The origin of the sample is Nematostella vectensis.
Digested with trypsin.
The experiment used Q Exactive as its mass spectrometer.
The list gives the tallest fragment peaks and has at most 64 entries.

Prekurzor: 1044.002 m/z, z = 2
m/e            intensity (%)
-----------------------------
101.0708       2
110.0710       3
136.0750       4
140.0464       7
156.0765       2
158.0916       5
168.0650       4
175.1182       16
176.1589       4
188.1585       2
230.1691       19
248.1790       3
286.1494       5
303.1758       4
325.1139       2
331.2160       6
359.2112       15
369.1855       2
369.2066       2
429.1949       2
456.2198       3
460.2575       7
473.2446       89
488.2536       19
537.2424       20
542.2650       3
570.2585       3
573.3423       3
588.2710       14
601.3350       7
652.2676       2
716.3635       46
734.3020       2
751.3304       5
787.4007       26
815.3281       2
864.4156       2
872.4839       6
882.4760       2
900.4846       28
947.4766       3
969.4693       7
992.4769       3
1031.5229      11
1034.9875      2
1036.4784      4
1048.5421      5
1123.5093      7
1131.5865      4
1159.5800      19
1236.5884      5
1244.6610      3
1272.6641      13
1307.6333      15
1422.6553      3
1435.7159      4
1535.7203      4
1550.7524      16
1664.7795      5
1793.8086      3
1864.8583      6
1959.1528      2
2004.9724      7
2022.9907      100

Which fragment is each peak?
mz,ion
101.07,imm Q
136.08,imm Y
158.09,y1-17
175.12,y1
230.17,cleaved tag
286.15,y2-17
303.18,y2
331.22,a1
359.21,b1
429.19,internal-ELDA
460.26,a2
473.24,y4-64
488.25,b2
537.24,y4
573.34,a3
588.27,y5-64
601.34,b3
652.27,y5
716.36,b4
751.33,y6-64
787.40,b5
815.33,y6
864.42,y7-64
872.48,a6
882.48,b6-18
900.48,b6
992.48,y8-64
1031.52,b7
1034.99,p-18(2+)
1123.51,y9-64
1131.59,a8
1159.58,b8
1244.66,a9
1272.66,b9
1307.63,y11-64
1422.66,y12-64
1435.72,b10
1550.75,b11
1664.78,y14-64

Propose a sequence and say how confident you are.
1) [TMT6plex]-EELDAIMQIYN[Deamidated]SM[Oxidation]QR (prob. 99%)

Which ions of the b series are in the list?
b1, b2, b3, b4, b5, b6, b7, b8, b9, b10 and b11.

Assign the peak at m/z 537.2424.
Ion y4 is the peak at m/z 537.2424: the last 4 residues (SMQR), charge 1+.